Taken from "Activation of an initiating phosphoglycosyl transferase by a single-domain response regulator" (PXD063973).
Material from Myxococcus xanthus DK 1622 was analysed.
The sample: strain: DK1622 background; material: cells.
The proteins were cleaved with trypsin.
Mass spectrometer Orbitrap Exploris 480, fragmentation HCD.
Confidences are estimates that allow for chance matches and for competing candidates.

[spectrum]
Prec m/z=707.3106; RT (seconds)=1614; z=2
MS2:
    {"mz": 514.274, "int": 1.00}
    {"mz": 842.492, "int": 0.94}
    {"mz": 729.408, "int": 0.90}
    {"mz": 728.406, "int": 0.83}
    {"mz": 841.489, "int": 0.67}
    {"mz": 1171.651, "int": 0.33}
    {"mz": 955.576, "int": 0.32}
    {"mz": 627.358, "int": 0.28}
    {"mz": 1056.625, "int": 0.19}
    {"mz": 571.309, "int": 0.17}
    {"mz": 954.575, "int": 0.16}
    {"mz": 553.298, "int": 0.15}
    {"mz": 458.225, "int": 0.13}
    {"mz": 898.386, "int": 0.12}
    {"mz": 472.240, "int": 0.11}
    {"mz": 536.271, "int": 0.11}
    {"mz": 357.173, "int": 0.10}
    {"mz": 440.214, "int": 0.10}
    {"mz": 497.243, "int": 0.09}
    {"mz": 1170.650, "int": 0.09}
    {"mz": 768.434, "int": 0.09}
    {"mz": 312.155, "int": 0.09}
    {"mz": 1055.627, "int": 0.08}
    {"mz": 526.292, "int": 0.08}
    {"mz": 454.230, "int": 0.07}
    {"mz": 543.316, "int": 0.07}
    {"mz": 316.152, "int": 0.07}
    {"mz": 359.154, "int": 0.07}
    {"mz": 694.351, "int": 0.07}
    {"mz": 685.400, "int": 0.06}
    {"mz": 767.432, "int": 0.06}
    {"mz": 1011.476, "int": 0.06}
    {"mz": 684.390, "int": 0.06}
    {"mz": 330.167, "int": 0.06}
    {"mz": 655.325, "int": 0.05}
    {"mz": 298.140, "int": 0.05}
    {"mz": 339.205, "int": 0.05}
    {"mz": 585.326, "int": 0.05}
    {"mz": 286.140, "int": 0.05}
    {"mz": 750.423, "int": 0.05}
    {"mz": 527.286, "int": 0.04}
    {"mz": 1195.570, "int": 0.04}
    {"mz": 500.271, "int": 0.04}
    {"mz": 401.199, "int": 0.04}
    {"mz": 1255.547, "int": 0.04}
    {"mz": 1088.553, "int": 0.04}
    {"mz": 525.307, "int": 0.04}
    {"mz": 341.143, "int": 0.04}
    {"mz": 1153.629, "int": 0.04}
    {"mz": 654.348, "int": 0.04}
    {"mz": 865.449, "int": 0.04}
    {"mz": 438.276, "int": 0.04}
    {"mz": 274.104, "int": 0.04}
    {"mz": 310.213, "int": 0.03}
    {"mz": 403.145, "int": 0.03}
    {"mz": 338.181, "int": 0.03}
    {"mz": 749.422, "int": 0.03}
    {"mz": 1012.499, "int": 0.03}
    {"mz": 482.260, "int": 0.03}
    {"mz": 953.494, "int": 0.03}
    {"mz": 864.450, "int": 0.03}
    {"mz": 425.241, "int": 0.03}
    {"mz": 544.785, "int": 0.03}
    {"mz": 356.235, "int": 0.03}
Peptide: SADEIDQWMYR
Assignment confidence: 90%
Formula: C61H88N16O21S
Calculated mass: 1412.6031 Da
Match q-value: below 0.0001
Organism: Myxococcus xanthus
Precursor neutral mass: 1412.607 Da
Residues whose order the peaks leave open: S1-A2, D6-M9, Y10-R11
Peak assignments:
274.104,b3
338.181,y2
403.145,b4
898.386,y6
1011.476,y7
1255.547,y9
Probably mixed in: AAVDTLITIPNQR, charge 2, m/z 706.40; its peaks: b5 458.225, y4 514.274, b6 571.309, y5 627.358, b7 684.390, y6 728.406, y7 841.489, y8 954.575, y9 1055.627, y10 1170.650